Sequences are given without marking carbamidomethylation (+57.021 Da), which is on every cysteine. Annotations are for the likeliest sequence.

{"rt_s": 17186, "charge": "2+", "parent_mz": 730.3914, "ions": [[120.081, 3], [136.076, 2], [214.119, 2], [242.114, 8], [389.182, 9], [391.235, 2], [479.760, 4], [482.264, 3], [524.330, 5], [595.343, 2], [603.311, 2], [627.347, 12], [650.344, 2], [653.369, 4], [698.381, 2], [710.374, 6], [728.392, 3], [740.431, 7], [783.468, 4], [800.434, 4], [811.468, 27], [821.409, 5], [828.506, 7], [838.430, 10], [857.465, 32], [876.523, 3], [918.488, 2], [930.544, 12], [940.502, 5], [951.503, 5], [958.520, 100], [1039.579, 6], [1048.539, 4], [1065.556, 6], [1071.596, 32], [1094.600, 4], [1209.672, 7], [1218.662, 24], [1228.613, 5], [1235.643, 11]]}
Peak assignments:
524.33	y4
653.37	y5
800.43	y6
857.47	y7
958.52	y8
479.76	y8++
1071.60	y9
1218.66	y10
242.11	b3
389.18	b4
603.31	b6
940.50	y8-H2O
214.12	a3
120.08	Imm-F
Best hit: (fo)-GGVFLTGFEHLVR
Estimated confidence: moderate, 80%
Measured neutral mass: 1458.768 Da

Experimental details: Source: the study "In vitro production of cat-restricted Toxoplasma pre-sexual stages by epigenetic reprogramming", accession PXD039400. Species in the dataset: Homo sapiens and Toxoplasma gondii RH. The study tests whether the transcription factors AP2XII-1 and AP2XI-2 repress merozoite genes in Toxoplasma tachyzoites. Human fibroblasts were infected with an RH strain in which both factors carry auxin-inducible degrons. The cells were treated with indole-3-acetic acid for 24, 32 or 48 h or mock-treated, and whole-proteome changes were measured in three biological replicates per condition. Experimental condition: strain: RH AP2XII-1 mAID / AP2XI-2 mAID; material: infected human foreskin fibroblast cells; genotype: AP2XII-1 and AP2XI-2 conditional double knockdown (auxin-inducible degron); treatment: indole-3-acetic acid (AP2 depletion); time: 48 h; medium: DMEM with 10% fetal bovine serum. Protein digestion was performed with trypsin. The mass spectrometer was Q Exactive HF.